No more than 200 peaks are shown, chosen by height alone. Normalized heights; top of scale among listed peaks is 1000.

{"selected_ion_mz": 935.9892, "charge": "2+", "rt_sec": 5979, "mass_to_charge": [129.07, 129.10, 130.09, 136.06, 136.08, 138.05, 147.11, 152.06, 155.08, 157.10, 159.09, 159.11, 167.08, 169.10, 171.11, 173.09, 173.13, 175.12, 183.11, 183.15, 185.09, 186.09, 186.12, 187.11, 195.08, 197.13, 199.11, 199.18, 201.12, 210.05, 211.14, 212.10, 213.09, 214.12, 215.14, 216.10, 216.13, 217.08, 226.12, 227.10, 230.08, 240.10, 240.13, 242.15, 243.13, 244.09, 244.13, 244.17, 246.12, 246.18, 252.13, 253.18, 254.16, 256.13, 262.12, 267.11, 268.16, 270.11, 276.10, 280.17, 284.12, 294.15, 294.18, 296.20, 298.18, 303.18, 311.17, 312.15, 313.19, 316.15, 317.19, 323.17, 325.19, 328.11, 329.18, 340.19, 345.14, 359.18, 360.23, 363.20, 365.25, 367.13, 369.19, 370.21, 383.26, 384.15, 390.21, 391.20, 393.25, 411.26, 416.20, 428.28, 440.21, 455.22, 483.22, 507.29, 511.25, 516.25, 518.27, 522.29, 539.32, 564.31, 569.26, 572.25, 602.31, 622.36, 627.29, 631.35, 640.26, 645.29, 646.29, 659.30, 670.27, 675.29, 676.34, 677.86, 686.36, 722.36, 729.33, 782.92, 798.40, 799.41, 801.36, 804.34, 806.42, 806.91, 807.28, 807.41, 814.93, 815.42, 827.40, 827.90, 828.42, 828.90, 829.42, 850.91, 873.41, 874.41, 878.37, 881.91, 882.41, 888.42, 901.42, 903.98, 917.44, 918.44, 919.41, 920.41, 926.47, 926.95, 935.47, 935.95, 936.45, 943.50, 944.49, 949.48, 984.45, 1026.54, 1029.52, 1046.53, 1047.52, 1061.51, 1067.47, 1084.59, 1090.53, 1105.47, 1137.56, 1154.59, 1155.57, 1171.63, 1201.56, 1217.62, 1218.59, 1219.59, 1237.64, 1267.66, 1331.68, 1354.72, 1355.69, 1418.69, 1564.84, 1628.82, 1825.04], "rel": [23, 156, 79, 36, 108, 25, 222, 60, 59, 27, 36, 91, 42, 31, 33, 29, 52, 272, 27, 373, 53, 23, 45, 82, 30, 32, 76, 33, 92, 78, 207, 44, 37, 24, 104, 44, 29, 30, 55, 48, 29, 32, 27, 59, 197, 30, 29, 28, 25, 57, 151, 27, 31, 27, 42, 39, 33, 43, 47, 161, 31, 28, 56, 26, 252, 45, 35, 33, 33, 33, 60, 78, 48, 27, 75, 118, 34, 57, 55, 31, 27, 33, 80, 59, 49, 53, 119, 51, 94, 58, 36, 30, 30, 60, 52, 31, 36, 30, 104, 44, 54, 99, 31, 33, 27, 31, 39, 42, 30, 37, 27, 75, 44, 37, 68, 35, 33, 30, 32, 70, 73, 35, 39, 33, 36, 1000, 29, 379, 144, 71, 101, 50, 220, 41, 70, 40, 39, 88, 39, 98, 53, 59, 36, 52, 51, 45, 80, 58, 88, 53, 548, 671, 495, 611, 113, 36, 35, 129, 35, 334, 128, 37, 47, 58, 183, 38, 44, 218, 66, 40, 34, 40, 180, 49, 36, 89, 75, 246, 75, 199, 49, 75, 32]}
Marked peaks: 175.12 (y1); 215.14 (a2); 243.13 (b2); 280.17 (int. PIS-18); 298.18 (int. PIS); 303.18 (y2); 311.17 (int. SIQ-18); 329.18 (int. SIQ); 340.19 (b3); 390.21 (y3); 518.27 (y4); 522.29 (b5-18); 539.32 (int. PISIQ); 631.35 (y5); 782.92 (y14-64^2); 806.42 (y14-17^2); 814.93 (y14^2); 903.98 (p-64^2); 926.47 (y8-17); 943.50 (y8); 1090.53 (y9); 1154.59 (y10-64); 1201.56 (y10-17); 1218.59 (y10); 1219.59 (y10 M+1); 1331.68 (y11); 1354.72 (y12-64); 1418.69 (y12); 1564.84 (y14-64)
Putative IDs:
1) IEPISIQM(+15.99)PNTLQSQR [confident, 99%]
Modifications: oxidation on M8
Calculated monoisotopic mass: 1869.9618 Da
Precursor mass error: +1.1 ppm
Cleavages seen: 12 of 15
Protein: Allophagy receptor allo-1 (allo-1, Q9U389)
Position in protein: 38-53
Precursor neutral mass: 1869.964 Da

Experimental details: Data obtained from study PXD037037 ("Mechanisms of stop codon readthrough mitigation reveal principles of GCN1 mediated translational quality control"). Organisms in this study: Caenorhabditis elegans and Homo sapiens. Protein cleavage by trypsin. Instrument used: Q Exactive HF. Fragmentation used: HCD.